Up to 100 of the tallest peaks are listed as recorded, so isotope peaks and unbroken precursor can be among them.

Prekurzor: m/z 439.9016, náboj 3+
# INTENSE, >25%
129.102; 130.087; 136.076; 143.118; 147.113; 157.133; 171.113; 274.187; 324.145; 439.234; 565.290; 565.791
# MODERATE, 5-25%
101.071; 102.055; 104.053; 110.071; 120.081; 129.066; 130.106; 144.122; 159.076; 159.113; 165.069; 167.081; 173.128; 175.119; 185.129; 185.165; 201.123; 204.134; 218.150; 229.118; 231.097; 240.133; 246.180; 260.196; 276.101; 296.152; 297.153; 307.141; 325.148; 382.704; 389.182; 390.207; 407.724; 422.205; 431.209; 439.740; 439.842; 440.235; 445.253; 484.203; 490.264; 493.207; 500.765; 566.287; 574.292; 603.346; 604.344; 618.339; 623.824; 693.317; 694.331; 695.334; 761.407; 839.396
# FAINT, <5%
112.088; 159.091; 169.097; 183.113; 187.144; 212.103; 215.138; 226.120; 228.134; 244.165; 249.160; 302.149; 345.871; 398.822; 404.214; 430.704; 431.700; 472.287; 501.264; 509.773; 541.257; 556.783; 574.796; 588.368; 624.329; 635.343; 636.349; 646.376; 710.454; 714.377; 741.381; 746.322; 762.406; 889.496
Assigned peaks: 102.06 Imm-E; 129.10 y1-H2O; 130.09 y1-NH3; 130.11 y1-H2O isotope; 143.12 a2; 144.12 a2 isotope; 147.11 y1; 171.11 b2; 260.20 y2; 445.25 y8^2; 500.77 y9-H2O^2; 501.26 y9-H2O^2 isotope; 509.77 y9^2; 565.29 y10-H2O^2; 565.79 y10-H2O^2 isotope; 566.29 y10-H2O^2 2nd isotope; 574.29 y10^2; 574.80 y10^2 isotope; 623.82 y11^2; 624.33 y11^2 isotope; 646.38 y6; 761.41 y7; 762.41 y7 isotope; 889.50 y8
Assignment: AVEEKDGETVLK [very strong]
Molecular formula: C56H96N14O22
Backbone bonds with an ion: 8 of 11
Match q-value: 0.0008
Neutral mass: 1316.683 Da
Order taken from the database: G7-V10

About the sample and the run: Protease for the digest: trypsin.